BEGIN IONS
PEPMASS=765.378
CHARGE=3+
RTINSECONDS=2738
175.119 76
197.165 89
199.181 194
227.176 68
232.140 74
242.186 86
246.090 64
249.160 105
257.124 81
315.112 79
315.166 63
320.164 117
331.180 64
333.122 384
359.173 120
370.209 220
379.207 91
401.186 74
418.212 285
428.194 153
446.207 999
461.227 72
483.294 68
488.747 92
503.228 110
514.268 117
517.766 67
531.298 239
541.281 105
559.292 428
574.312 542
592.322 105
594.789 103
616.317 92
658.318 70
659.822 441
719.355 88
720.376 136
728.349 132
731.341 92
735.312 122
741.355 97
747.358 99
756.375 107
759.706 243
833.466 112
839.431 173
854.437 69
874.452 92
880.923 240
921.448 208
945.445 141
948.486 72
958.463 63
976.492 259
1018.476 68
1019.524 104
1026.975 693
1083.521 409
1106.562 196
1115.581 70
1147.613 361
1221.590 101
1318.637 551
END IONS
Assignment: KLYESAFHPDSGELQNVFGR [almost certain, 99%]
Modifications: none | Calculated monoisotopic mass: 2293.1127 Da | Share of listed intensity explained: 46% | Cleavages seen: 15 of 19 | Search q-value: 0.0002 | Protein match: Sidoreflexin (PSYICH_LOCUS7714, A0A9P0CYQ5) | Position in protein: 69-88 | Observed mass: 2293.112 Da | Order not shown by the fragments: S5-F7, G12-E13, N16-V17
Annotation:
- y18++, 1026.975
- y12, 1318.637
- y12++, 659.822
- y19++, 1083.521
- internal-NVFG, 418.212
- b8, 976.492
- parent-NH3+++, 759.706
- y16++, 880.923
- y10, 1106.562
- b7, 839.431
- y17++, 945.445
- y6, 720.376
- y13++, 728.349
- y7, 833.466
- y5, 592.322
- y9, 1019.524
- b10++, 594.789
- y11, 1221.590
- b13++, 731.341
- b8++, 488.747
- y3, 379.207
- y13-H2O++, 719.355
- b2, 242.186
- y1, 175.119
- y2, 232.140
- y18-NH3++, 1018.476
- b17++, 958.463

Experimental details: Taxonomy: Psylliodes chrysocephalus. Sample conditions: material: whole body, adult females (pool of 4). Proteins were cut into peptides with trypsin. Instrument: Q Exactive (fragmentation by HCD).